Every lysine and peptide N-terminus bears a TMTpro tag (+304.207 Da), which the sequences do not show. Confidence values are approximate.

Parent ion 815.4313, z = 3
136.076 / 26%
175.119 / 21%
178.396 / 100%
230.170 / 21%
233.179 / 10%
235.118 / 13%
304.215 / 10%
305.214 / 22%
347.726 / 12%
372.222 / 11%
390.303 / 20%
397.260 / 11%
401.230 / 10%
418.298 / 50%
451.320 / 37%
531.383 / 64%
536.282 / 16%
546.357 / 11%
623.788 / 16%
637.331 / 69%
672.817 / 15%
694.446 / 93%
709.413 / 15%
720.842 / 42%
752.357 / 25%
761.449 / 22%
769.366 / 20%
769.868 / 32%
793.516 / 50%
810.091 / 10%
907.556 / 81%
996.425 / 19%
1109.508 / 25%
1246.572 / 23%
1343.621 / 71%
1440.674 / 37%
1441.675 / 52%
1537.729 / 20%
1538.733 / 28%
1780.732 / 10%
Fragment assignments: 175.119 y1+, 536.282 y4+, 637.331 y5+, 752.357 y6+, 996.425 y8+, 1109.508 y9+, 1246.572 y10+, 623.788 y10++, 1343.621 y11+, 1440.674 y12+, 720.842 y12++, 1537.729 y13+, 769.366 y13++, 418.298 b1+, 531.383 b2+, 694.446 b3+, 793.516 b4+, 907.556 b5+, 390.303 a1+, 235.118 int. PH, 136.076 immonium Y, 305.214 intact tag, 769.868 y13++ M+1, 1441.675 y12+ M+1, 1538.733 y13+ M+1
Candidate peptides: {"LLYVNPPPHLEDDTPYTR": 0.99}
PTMs: only the fixed ones
Chemical formula: C106[13C]7H171N25[15N]2O33
Precursor error: +0.5 ppm
Cleavages seen: 14 of 17
Source protein: Large subunit GTPase 1 (LSG1, P53145)
Species: Saccharomyces cerevisiae
Order not shown by the fragments: E11-D12, P15-T17

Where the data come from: This sample is of Saccharomyces cerevisiae origin. Cleaved with trypsin. How were the ions fragmented? By HCD.